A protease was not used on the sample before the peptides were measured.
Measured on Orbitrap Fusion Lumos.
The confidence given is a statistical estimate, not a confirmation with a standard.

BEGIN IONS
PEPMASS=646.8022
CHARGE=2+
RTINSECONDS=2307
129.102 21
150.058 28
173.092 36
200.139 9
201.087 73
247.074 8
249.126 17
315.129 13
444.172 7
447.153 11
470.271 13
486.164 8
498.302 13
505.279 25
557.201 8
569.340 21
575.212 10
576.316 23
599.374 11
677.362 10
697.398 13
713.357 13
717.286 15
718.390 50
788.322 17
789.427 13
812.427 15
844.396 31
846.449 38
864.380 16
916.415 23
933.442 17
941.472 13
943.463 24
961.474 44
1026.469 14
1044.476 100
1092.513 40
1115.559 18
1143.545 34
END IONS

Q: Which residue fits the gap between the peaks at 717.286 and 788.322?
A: The distance between the peaks is 71.036, which fits the residue mass of alanine (A), 71.037.

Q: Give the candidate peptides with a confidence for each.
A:
  AEMDGAAAAKQVM [confident, 99%]

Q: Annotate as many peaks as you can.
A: 1044.476 b11, 201.087 b2, 718.390 y7, 961.474 y10, 1092.513 y11, 846.449 y9, 173.092 a2, 1143.545 b12, 150.058 y1, 505.279 y4, 943.463 y10-H2O, 576.316 y5, 916.415 b10, 249.126 y2, 788.322 b9, 717.286 b8, 1026.469 b11-H2O, 789.427 y8, 315.129 internal DGAA, 447.153 b4, 575.212 b6, 200.139 internal AK, 486.164 b5-H2O, 247.074 internal MD, 557.201 b6-H2O

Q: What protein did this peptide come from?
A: Outer dense fiber protein 2 (ODF2, Q5BJF6), residues 214 to 226.

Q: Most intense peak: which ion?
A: mz=1044.476; ion=b11; description=the first 11 residues (AEMDGAAAAKQ), charge 1+

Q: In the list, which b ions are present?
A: b2, b4, b6, b8, b9, b10, b11 and b12.

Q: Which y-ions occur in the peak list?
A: y1, y2, y4, y5, y7, y8, y9, y10 and y11.